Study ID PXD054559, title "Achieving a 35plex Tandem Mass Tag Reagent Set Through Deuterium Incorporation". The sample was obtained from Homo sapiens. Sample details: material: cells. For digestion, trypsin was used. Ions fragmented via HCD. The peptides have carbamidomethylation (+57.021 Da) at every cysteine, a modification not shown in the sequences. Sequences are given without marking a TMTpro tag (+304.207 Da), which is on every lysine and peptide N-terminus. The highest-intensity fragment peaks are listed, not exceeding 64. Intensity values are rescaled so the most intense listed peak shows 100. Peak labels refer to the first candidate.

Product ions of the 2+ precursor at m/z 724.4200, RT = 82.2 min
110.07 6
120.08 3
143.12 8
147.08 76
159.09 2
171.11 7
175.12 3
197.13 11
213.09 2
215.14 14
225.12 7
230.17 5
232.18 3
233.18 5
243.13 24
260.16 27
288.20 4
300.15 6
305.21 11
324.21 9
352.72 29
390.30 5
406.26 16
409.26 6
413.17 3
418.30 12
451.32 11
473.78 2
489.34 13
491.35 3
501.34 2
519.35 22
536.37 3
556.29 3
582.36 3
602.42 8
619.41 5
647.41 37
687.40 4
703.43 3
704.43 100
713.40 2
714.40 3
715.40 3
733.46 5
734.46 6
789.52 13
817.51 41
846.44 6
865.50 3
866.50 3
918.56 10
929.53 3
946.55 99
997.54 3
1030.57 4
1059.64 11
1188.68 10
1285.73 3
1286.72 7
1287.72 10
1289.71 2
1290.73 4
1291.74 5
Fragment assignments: y1 at 147.08, y2 at 260.16, b1 at 406.26, b2 at 519.35, b3 at 647.41, b4 at 704.43, b5 at 817.51, b6 at 946.55, b7 at 1059.64, b8 at 1188.68, y2-17 at 243.13, b2-18 at 501.34, b4-17 at 687.40, b6-17 at 929.53, a2 at 491.35, a3 at 619.41, a5 at 789.52, a6 at 918.56, GL-28 internal at 143.12, GL internal at 171.11, GLE internal at 300.15, whole tag at 305.21
Peptide: TLQGLEIELQ [80%]; TIQGLEIELQ [20%]